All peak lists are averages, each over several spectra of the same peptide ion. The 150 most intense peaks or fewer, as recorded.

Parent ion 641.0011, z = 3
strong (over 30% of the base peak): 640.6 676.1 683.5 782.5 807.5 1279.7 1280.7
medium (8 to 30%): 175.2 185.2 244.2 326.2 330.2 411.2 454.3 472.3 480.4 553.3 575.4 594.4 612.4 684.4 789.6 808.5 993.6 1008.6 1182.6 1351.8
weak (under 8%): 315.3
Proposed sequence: AAGGSGAVAPSSLLVADQGHR
Certainty: secure, 99%
Monoisotopic mass: 1919.9813 Da
Share of listed intensity explained: 66%
Order not fixed by the main ion series: A1-S5, G6-A7, D17-Q18, G19-H20
Ion assignments:
y1: 175.2
y3^2+: 185.2
b5-H2O: 326.2
b7-H2O: 454.3
b7: 472.3
y4-NH3: 480.4
b8-H2O: 553.3
y5-H2O: 594.4
y5: 612.4
y13^2+: 676.1
y6: 683.5
y6 iso1: 684.4
y7: 782.5
y16^2+: 789.6
y9: 1008.6
y11: 1182.6
y12: 1279.7
y12 iso1: 1280.7

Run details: Source organism: Zea mays. Fragmented using HCD. Fragment m/z values are accurate only to about 0.5.